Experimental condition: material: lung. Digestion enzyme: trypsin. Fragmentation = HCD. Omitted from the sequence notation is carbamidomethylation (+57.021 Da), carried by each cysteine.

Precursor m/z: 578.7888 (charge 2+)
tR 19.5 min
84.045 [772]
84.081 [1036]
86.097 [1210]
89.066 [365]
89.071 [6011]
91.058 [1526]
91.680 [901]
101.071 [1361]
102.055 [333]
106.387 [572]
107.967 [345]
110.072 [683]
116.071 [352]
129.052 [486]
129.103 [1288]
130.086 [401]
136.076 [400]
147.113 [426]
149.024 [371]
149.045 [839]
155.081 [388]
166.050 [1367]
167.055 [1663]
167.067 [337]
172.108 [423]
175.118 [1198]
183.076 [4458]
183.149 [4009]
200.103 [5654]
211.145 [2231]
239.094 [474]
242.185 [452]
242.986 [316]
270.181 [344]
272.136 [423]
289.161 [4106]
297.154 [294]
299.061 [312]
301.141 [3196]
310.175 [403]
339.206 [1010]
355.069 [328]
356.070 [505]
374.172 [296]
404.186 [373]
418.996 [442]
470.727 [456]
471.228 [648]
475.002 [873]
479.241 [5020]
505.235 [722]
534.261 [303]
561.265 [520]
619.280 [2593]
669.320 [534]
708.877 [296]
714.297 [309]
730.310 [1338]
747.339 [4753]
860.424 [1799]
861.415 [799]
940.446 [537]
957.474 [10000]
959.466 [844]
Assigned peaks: immonium Q-NH3 (84.045), immonium L/I (86.097), immonium Q (101.071), a2 (172.108), y1 (175.118), b2-NH3 (183.076), internal PL-CO (183.149), b2 (200.103), internal PL (211.145), y2-NH3 (272.136), y2 (289.161), b3 (297.154), y5-H2O^2+ (301.141), y6^2+ (374.172), y3 (404.186), y8-NH3^2+ (470.727), y8^2+ (479.241), y4 (505.235), y9-H2O^2+ (534.261), y5 (619.280), internal PLQNTD (669.320), y6-NH3 (730.310), y6 (747.339), y7 (860.424), y8-NH3 (940.446), y8 (957.474)
First choice: AQPLQNTDNR
Confidence: 99%
Alternative assignments: none found
Formula: C46H77N17O18
Monoisotopic mass: 1155.5632 Da
Precursor neutral mass: 1155.563 Da
Order not fixed by the main ion series: A1-Q2